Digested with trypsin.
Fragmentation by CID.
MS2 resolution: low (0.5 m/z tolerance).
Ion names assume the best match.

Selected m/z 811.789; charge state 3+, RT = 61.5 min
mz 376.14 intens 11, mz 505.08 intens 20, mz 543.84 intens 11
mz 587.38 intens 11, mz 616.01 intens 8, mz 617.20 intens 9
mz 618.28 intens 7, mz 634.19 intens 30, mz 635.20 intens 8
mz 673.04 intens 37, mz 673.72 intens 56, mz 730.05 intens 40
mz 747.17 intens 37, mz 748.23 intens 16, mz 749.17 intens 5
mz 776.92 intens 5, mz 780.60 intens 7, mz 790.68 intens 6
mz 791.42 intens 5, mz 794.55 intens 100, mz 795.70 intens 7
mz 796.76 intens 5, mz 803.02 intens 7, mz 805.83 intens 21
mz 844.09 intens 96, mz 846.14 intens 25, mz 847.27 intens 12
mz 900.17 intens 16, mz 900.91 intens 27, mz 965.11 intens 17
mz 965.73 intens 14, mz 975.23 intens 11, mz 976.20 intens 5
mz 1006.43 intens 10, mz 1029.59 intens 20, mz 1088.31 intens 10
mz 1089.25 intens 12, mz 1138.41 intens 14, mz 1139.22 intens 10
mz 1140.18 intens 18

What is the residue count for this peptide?
The peptide has 15 residues.

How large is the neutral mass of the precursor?
The expression (m/z − 1.00728) × 3 evaluates to 2432.345 Da.

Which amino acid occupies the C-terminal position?
Lysine, written K.

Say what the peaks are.
376.14  y1
505.08  y2
543.84  b5++
587.38  b6++ or b1
617.20  y3-NH3
634.19  y3
635.20  y3 13C
673.72  b8++
730.05  b9++
747.17  y4
748.23  y4 13C
794.55  b10++
805.83  precursor-H2O+++
844.09  b11++
846.14  y5
847.27  y5 13C
900.91  b12++
965.11  b13++
975.23  y6
976.20  y6 13C
1029.59  b14++
1088.31  y7

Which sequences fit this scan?
[+229.1629]-K[+229.1629]LPC[+57.0215]ESGDLEVIEEK[+229.1629]
How sure: near certain